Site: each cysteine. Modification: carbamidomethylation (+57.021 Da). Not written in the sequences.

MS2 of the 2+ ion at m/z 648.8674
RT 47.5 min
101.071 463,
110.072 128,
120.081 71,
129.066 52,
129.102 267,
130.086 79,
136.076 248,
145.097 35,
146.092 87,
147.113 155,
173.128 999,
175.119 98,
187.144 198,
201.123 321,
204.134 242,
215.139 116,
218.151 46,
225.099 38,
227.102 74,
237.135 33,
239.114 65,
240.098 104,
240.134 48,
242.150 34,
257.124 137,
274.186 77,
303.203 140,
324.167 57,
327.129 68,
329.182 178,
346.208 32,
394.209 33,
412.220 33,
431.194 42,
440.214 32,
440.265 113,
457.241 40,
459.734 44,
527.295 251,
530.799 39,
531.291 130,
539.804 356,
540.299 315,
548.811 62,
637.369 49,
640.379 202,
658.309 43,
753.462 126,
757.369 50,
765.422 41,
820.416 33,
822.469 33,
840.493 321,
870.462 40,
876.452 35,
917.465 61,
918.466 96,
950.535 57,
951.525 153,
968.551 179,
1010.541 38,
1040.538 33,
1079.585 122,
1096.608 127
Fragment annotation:
| m/z | ion |
|---|---|
| 147.113 | y1 |
| 204.134 | y2 |
| 303.203 | y3 |
| 440.265 | y4 |
| 527.295 | y5 |
| 640.379 | y6 |
| 753.462 | y7 |
| 840.493 | y8 |
| 968.551 | y9 |
| 1096.608 | y10 |
| 548.811 | y10(2+) |
| 201.123 | b2 |
| 329.182 | b3 |
| 457.241 | b4 |
| 129.102 | y1-18 |
| 130.086 | y1-17 |
| 950.535 | y9-18 |
| 951.525 | y9-17 |
| 1079.585 | y10-17 |
| 539.804 | y10-18(2+) |
| 540.299 | y10-17(2+) |
| 440.214 | b4-17 |
| 173.128 | a2 |
| 225.099 | int SH |
| 237.135 | int HV |
| 242.150 | int IQ |
| 257.124 | int QQ |
| 324.167 | int SHV |
| 101.071 | imm(Q) |
| 110.072 | imm(H) |
Interpretation: SIQQSLLSHVGK (confident)
PTMs: none
Elemental formula: C56H97N17O18
Monoisotopic mass: 1295.7197 Da
Mass error: +0.4 ppm
Share of listed intensity explained: 71%
Taxon: Myxococcus xanthus
Observed mass: 1295.720 Da

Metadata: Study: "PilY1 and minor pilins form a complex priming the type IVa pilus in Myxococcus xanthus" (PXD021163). In terms of species, the sample is from Myxococcus xanthus DK 1622. Sample details: strain: DK1622 derivative. The proteins had been digested by trypsin. MS/MS acquired on Q Exactive.